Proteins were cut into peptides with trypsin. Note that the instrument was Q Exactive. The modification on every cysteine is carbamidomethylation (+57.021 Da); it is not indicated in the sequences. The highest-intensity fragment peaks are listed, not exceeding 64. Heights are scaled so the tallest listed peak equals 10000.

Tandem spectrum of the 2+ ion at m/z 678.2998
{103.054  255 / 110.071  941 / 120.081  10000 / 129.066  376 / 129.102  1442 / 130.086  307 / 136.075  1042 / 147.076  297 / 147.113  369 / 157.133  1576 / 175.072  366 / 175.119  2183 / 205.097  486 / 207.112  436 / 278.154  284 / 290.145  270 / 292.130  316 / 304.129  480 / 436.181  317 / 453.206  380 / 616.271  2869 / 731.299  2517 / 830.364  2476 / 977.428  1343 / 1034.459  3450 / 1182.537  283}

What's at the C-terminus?
Arginine (R)

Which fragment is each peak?
* 120.08 = imm(F)
* 136.08 = imm(Y)
* 147.08 = a(2)
* 175.07 = b(2)
* 175.12 = y(1)
* 205.10 = int(FG)
* 290.15 = y(2)
* 292.13 = int(SFG)
* 304.13 = b(3)-H2O
* 436.18 = y(3)-NH3
* 453.21 = y(3)
* 616.27 = y(4)
* 731.30 = y(5)
* 830.36 = y(6)
* 977.43 = y(7)
* 1034.46 = y(8)

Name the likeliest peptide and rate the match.
1) SSFGFVDYYDR (confident, 99%)

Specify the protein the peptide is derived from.
RRM domain-containing protein (SHCRBa_115_J16_F_170, A0A059PZ40, Saccharum hybrid), residues 109 to 119.

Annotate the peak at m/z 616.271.
Identity of m/z 616.271: y(4) - the last 4 residues (YYDR), charge 1+.

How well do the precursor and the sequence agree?
Since the calculated m/z is 678.2988, the error works out to +1.5 ppm.

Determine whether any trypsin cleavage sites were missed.
None present.